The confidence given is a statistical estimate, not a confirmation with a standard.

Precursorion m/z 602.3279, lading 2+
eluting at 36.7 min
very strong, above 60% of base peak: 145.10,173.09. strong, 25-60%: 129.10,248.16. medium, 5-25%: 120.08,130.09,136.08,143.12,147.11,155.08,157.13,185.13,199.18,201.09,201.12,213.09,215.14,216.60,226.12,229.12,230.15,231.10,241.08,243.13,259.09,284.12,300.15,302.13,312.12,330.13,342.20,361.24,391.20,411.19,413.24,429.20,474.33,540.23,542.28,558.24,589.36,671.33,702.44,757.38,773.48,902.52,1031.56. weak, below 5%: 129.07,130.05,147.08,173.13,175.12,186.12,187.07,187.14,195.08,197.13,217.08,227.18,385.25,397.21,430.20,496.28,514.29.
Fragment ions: 129.10 = y1-H2O, 130.09 = y1-NH3, 145.10 = a2, 147.11 = y1, 155.08 = b2-H2O, 157.13 = int(AL-CO), 173.09 = b2, 185.13 = int(AL), 187.14 = int(IT-CO), 197.13 = int(IT-H2O), 199.18 = int(LI-CO), 201.09 = int(AE), 201.12 = int(LD-CO), 215.14 = int(IT), 227.18 = int(LI), 229.12 = int(LD), 230.15 = y2-H2O, 231.10 = int(EE-CO), 241.08 = int(EE-H2O), 248.16 = y2, 259.09 = int(EE), 284.12 = b3-H2O, 300.15 = int(ALD), 302.13 = b3, 312.12 = int(AEE-H2O), 330.13 = int(AEE), 342.20 = int(LDL), 361.24 = y3, 413.24 = int(ALDL), 429.20 = int(EALD), 474.33 = y4, 589.36 = y5, 702.44 = y6, 773.48 = y7, 902.52 = y8, 1031.56 = y9
Top hit: TAEEALDLITK, 99%
Modifications: none; Elemental formula: C52H90N12O20; Calculated mass: 1202.6394 Da; Precursor mass error: +1.5 ppm; Backbone bonds with an ion: 9 of 10; Source protein: Enolase (ENO, Q9HDT3); Precursor neutral mass: 1202.641 Da; Peptide ends: one end was not made by the enzyme; Order not shown by the fragments: T1-A2

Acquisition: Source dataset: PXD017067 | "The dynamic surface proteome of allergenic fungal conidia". Experimental condition: organism: Alternaria alternata; material: resting conidia. Protein digestion was performed with trypsin. Note that the instrument was Q Exactive.